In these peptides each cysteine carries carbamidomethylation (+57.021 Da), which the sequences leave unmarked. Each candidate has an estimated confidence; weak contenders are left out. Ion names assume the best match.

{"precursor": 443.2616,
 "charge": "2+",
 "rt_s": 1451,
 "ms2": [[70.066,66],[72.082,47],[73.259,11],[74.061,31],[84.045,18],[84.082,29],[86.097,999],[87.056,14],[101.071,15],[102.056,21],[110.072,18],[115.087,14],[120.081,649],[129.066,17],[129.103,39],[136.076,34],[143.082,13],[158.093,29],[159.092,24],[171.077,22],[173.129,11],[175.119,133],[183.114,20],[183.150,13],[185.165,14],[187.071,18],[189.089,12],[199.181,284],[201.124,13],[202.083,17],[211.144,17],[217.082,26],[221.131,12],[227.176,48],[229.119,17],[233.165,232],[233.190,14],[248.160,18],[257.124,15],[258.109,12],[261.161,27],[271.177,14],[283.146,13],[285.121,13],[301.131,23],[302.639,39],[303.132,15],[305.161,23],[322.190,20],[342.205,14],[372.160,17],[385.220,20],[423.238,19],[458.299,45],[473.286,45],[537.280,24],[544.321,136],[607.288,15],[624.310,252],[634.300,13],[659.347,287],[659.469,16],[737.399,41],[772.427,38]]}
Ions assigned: y1 +R = 175.12, y4 +ANL = 473.29, y5 +A = 544.32, y6 +D = 659.35, y7 +L = 772.43, b2 +LL = 227.18, b3 +D = 342.21, y1-NH3 = 158.09, y2-NH3 = 271.18, y3-NH3 = 385.22, a2 = 199.18, internal AA-CO = 115.09, internal AA = 143.08, internal DA = 187.07, internal LD-CO = 201.12, internal LD = 229.12, internal AAN = 257.12, internal DAA = 258.11, imm. L/I = 86.10, imm. N = 87.06
Call: LLDAANLR - confident, 99%
PTMs: none
Cleavages seen: 5 of 7
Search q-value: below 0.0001
Species: Echinococcus multilocularis
Observed mass: 884.509 Da

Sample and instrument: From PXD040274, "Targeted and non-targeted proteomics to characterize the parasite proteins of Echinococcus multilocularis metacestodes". The biological source of the sample is Echinococcus multilocularis. Conditions of this sample: material: metacestode vesicle tissue; method: nanoLC C18, Q Exactive, data-dependent label-free. Enzymatic digestion was performed using trypsin. MS2 fragmentation method: HCD.